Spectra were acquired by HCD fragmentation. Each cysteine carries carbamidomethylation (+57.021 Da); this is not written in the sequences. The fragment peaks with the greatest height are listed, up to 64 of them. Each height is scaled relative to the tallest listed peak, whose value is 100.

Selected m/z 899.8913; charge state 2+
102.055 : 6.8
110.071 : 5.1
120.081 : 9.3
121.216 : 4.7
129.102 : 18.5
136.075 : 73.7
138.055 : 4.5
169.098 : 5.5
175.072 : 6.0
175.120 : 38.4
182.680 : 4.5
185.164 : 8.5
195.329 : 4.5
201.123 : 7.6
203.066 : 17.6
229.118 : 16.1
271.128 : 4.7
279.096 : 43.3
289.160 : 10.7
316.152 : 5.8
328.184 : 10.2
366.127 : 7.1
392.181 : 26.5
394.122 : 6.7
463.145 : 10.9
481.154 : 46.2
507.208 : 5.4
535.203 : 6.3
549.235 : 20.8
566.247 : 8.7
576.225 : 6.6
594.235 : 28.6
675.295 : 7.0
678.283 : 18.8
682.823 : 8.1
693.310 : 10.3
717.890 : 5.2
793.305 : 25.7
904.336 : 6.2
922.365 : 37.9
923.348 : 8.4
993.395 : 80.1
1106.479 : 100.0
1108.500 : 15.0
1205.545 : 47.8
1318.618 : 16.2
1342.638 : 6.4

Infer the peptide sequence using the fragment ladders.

Precursor neutral mass is 1797.768 Da (m/z 899.8913, charge state 2+).

The y series goes from the C-terminus, and its starting value is water plus a proton (19.018):
y1 175.120: +156.102 = R
y2 289.160: +114.040 = N
y4 549.235: +260.075 = a gap that could be E + M
y5 678.283: +129.048 = E
y6 793.305: +115.022 = D
y7 922.365: +129.060 = E
y8 993.395: +71.030 = A
y9 1106.479: +113.084 = L/I
y10 1205.545: +99.066 = V
y11 1318.618: +113.073 = L/I
Difference between MH+ and the last y ion: 480.16 = a stretch of undetermined residues

Reading the b ions from the N-terminus, with a proton (1.007) as the start:
b2 203.066: +202.059 = a gap that could be A + M, or D + S
b3 366.127: +163.061 = Y
b4 481.154: +115.027 = D
b5 594.235: +113.081 = L/I
b6 693.310: +99.075 = V

Result: <202.059>YDLVLAEDE<260.075>NR, incomplete where a mass is shown. I and L are not distinguished.

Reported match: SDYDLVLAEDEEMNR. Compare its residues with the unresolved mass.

202.059: SD, 202.059 by calculation
260.075: EM, 260.083 by calculation
Total: 1797.773 Da calculated, 1797.768 Da from the precursor.

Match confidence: very strong
Peak assignments: 102.055 immonium E; 136.075 immonium Y; 175.072 a2; 175.120 y1; 201.123 int. DL-28; 203.066 b2; 229.118 int. DL; 279.096 int. DY; 289.160 y2; 328.184 int. DLV; 366.127 b3; 392.181 int. YDL; 394.122 int. DYD; 463.145 b4-18; 481.154 b4; 507.208 int. DYDL; 549.235 y4; 566.247 a5; 576.225 b5-18; 594.235 b5; 675.295 b6-18; 678.283 y5; 693.310 b6; 793.305 y6; 904.336 y7-18; 922.365 y7; 993.395 y8; 1106.479 y9; 1205.545 y10; 1318.618 y11